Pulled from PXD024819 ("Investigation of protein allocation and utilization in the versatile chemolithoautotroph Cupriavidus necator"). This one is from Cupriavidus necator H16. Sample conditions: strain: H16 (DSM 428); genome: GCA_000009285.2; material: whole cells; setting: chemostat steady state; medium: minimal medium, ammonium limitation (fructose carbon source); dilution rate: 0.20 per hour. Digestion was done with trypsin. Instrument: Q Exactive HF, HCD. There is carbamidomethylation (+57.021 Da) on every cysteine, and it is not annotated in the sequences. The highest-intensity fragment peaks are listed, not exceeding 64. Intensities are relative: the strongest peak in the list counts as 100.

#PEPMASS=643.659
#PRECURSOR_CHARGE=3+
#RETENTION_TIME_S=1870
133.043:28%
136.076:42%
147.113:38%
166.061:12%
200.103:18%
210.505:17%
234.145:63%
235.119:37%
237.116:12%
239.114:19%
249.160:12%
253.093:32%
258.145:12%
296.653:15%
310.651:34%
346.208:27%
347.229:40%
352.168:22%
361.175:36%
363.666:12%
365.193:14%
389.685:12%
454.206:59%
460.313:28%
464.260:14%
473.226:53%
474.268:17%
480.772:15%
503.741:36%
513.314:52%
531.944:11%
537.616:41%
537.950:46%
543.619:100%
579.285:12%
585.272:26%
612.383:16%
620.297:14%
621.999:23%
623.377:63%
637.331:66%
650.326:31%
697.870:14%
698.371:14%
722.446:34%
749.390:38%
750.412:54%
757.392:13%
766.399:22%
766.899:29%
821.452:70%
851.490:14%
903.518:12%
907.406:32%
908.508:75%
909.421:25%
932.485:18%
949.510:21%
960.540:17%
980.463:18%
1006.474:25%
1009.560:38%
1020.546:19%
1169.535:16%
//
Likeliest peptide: INHVGEVCAQALYQAQK
Conf.: 0.99
Other candidates: n/a
Mods: only the fixed ones | Elemental formula: C83H133N25O26S | Monoisotopic mass: 1927.9574 Da | Explained intensity: 29% | Backbone bonds with an ion: 12 of 16 | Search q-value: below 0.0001 | Source protein: 3-demethoxyubiquinol 3-hydroxylase (coq7, Q0K6L4) | Protein positions: 51-67 | Neutral mass: 1927.955 Da
Fragment ions: 133.043: imm(C(cam)) | 136.076: imm(Y) | 147.113: y1 | 258.145: y2-NH3 | 346.208: y3 | 365.193: b3 | 464.260: b4 | 474.268: y4 | 637.331: y5 | 650.326: b6 | 749.390: b7 | 750.412: y6 | 821.452: y7 | 909.421: b8 | 932.485: y8-NH3 | 949.510: y8 | 980.463: b9 | 1020.546: y9
Apparently also in the isolation window: HDVQVM[+15.9949]IEGPGHVPLQR, charge 3, m/z 643.33; its peaks: 253.093: b2 | 513.314: y4 | 579.285: b5 | 612.383: y5 | 903.518: y8 | 960.540: y9